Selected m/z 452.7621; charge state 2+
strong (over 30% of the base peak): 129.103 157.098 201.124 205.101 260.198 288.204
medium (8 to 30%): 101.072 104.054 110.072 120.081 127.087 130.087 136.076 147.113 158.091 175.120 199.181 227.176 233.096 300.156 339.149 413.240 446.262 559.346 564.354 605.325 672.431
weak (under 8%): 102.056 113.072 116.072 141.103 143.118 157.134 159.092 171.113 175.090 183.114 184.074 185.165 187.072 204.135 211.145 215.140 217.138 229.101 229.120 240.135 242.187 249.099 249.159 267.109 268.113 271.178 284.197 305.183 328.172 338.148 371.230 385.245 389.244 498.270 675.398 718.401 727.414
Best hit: TMLLGELK
Probability correct: 99%
Modified residues: none
Calculated monoisotopic mass: 903.5099 Da
Precursor mass error: -0.3 ppm
Bonds covered: 6 of 7
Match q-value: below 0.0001
Organism: Neurospora crassa
Residues whose order the peaks leave open: T1-M2
Fragment assignments:
ion	m/z
immonium E	102.056
immonium M	104.054
y1-H2O	129.103
y1-NH3	130.087
y1	147.113
a2	205.101
b2	233.096
y2-H2O	242.187
y2	260.198
internal LLG	284.197
internal LGE	300.156
b3-H2O	328.172
y3-H2O	371.230
y3	389.244
internal LLGE	413.240
y4	446.262
y5	559.346
y6	672.431

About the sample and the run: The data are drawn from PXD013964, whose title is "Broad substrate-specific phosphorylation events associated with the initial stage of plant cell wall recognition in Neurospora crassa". The sample material stems from Neurospora crassa. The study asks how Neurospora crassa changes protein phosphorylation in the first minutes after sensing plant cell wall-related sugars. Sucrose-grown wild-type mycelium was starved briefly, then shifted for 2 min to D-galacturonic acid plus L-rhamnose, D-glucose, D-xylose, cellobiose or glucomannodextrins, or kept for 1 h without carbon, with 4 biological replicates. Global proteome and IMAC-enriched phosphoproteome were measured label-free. Sample details: strain: FGSC 2489; genotype: wild type; medium: Vogel's salts, pre-grown on 2% sucrose; treatment: D-xylose; dose: 2 mM; time: 2 minute. Proteolytic enzyme: trypsin. Instrument: Q Exactive.